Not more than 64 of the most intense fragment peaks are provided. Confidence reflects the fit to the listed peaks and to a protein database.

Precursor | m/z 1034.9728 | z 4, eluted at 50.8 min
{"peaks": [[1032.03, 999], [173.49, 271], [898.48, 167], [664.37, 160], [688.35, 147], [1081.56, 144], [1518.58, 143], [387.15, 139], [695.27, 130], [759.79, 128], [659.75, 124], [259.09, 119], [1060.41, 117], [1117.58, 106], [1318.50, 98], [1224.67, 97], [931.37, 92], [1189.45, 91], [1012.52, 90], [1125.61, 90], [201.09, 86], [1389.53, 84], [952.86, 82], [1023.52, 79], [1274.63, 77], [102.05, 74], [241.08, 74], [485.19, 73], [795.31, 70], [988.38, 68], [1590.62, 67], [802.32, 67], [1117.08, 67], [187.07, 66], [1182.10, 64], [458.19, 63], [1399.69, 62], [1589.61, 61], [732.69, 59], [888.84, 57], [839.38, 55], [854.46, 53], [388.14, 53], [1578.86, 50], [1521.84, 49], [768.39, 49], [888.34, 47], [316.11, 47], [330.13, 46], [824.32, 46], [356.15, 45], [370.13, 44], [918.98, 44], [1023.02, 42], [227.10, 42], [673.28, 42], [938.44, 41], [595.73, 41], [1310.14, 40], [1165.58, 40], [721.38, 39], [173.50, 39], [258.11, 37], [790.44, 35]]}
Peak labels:
102.05,immonium E
187.07,GE internal
201.09,EA internal
227.10,PE internal
241.08,EE-H2O internal
258.11,EAG internal
259.09,EE internal
316.11,GEE internal
330.13,EEA internal
356.15,PEE internal
370.13,EEE-H2O internal
387.15,EAGE internal
388.14,EEE internal
485.19,PEEE internal
659.75,b10++
664.37,y6
673.28,b5
688.35,y19+++
695.27,b11++
721.38,y20+++
759.79,b12++
795.31,b13++
802.32,b6
854.46,y16++
888.34,b15++
888.84,b15++ isotope
898.48,y8
918.98,y17++
931.37,b7
952.86,b16++
988.38,b17++
1012.52,y9
1023.02,y19-H2O++
1023.52,y19-NH3++
1032.03,y19++
1060.41,b8
1081.56,y20++
1117.08,y21++
1117.58,y21++ isotope
1125.61,y10
1189.45,b9
1224.67,y11
1274.63,y24++
1310.14,y25++
1318.50,b10
1389.53,b11
1518.58,b12
1521.84,y14
1578.86,y15
1589.61,b13
1590.62,b13 isotope
Peptide call: REEEEEEEEEAEAGEEAVPEEEGPTVVLNPHPSLGYK
Probability correct: 0.99
Lower-ranked matches: none found
PTMs: none; Calculated mass: 4135.8506 Da; Share of listed intensity explained: 85%; Cleavages seen: 22 of 36; Species: Homo sapiens; Neutral mass: 4135.862 Da; Residues whose order the peaks leave open: R1-E5, G14-E15, P19-E20, P24-V26, P30-H31, P32-K37

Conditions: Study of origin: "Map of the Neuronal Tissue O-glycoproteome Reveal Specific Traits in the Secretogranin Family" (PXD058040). The sample under study is from Homo sapiens. Recorded for this sample: strain: SH-SY5Y; material: conditioned culture medium (secretome); genotype: wild type; medium: serum-free RPMI. enzyme=trypsin. MS2 spectra: HCD, acquired on Orbitrap Fusion.